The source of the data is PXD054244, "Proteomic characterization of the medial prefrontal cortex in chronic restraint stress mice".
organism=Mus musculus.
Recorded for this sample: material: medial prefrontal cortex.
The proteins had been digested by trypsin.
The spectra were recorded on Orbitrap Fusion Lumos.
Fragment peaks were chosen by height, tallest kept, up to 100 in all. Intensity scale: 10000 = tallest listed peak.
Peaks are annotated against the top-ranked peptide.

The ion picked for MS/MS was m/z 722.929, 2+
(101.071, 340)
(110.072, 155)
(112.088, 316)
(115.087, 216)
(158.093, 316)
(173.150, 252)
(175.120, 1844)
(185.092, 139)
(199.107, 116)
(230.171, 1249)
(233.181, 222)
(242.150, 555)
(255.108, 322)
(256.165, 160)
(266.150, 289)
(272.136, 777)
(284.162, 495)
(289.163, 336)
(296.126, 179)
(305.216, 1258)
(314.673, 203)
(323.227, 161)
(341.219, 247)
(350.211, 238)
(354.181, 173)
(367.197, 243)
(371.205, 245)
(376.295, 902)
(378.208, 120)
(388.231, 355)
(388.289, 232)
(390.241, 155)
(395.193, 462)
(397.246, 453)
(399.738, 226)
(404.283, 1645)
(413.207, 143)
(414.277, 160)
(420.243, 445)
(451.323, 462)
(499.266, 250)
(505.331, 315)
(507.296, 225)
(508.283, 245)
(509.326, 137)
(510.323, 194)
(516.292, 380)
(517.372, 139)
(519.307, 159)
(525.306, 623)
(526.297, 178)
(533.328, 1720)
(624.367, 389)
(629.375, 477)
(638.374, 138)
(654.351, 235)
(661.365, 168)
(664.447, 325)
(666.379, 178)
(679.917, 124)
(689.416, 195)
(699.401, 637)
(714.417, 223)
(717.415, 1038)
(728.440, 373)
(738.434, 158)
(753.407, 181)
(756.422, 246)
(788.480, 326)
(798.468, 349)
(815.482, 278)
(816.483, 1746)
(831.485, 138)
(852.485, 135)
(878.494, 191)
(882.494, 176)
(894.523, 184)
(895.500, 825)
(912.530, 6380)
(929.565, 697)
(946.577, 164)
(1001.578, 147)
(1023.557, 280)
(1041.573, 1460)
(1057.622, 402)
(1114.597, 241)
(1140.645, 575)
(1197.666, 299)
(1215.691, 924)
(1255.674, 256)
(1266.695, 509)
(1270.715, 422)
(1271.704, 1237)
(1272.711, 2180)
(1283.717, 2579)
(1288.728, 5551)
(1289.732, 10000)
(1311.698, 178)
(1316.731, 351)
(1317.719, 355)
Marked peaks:
y1 175.12
y2 289.16
y3 388.23
y4 516.29
y5 629.38
y6 728.44
y7 815.48
y8 912.53
y9 1041.57
b1 404.28
b2 533.33
b4 717.42
b5 816.48
b6 929.57
b7 1057.62
y1-NH3 158.09
y2-NH3 272.14
y3-NH3 371.21
y4-NH3 499.27
y8-H2O 894.52
y8-NH3 895.50
y9-H2O 1023.56
b4-H2O 699.40
b5-H2O 798.47
a2 505.33
a4 689.42
p-NH3(2+) 714.42
int. PSV-H2O 266.15
int. PSV 284.16
int. VLQ 341.22
int. PSVL 397.25
int. EPSV 413.21
int. PSVLQ 525.31
Imm-Q 101.07
Imm-R-NH3 112.09
cleaved tag 305.22
Peptide: [TMTpro]-VEPSVLQVNR, 0.99
Mods: a TMTpro tag on the N-terminus; Formula: C57[13C]7H110N16[15N]2O19; Share of listed intensity explained: 42%; Bonds covered: 9 of 9; Source protein: Sorting nexin-16 (Snx16, Q8C080); Position in protein: 296-305; Organism: Mus musculus; Observed mass: 1443.843 Da